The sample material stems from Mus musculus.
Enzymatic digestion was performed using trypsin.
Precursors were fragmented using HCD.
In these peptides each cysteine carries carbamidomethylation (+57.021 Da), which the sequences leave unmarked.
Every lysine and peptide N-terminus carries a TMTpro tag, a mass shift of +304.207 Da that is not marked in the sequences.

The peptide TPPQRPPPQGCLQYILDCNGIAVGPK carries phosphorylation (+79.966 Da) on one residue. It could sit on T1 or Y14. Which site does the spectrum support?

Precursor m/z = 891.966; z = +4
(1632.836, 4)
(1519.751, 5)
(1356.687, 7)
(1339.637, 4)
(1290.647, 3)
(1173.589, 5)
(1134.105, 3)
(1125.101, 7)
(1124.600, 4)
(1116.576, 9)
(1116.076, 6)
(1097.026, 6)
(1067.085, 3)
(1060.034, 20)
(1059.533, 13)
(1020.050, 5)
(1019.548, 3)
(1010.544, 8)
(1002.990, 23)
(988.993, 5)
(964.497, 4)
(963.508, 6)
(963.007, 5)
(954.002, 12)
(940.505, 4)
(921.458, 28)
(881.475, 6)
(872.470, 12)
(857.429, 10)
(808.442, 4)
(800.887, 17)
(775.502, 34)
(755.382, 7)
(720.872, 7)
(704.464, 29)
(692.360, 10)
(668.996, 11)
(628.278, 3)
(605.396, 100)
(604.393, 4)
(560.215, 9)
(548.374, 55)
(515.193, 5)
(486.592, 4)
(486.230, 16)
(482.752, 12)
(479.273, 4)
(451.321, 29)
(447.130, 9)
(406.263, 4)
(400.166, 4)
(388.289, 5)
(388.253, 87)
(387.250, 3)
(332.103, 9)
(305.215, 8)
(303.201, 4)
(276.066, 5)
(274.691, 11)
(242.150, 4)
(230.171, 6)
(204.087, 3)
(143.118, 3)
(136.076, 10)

It sits on T1: T[Phospho]PPQRPPPQGCLQYILDCNGIAVGPK. T1 fits b1 at 486.230, b11(2+) at 800.887 and b13(2+) at 921.458; the alternative, Y14, fails to.

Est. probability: 99%
Labelled peaks:
605.396  y3
388.253  y5(2+)
548.374  y2
775.502  y5
704.464  y4
451.321  y1
921.458  b13(2+)
1002.990  b14(2+)
1060.034  b15(2+) 13C
800.887  b11(2+)
486.230  b1
1059.533  b15(2+)
872.470  b13-98(2+)
482.752  b5(2+)
954.002  b14-98(2+)
274.691  y2(2+)
136.076  immonium Y
692.360  b9(2+)
857.429  b12(2+)
447.130  internal DCNG
1116.576  b16(2+) 13C
332.103  internal CNG
1010.544  b15-98(2+)
305.215  whole tag
720.872  b10(2+)
1125.101  b17-98(2+) 13C
1116.076  b16(2+)
1173.589  b17(2+)
276.066  internal DC
479.273  internal PPQR
303.201  y3(2+)
242.150  internal LQ
1124.600  b17-98(2+)
964.497  b5
808.442  b12-98(2+)
1067.085  b16-98(2+)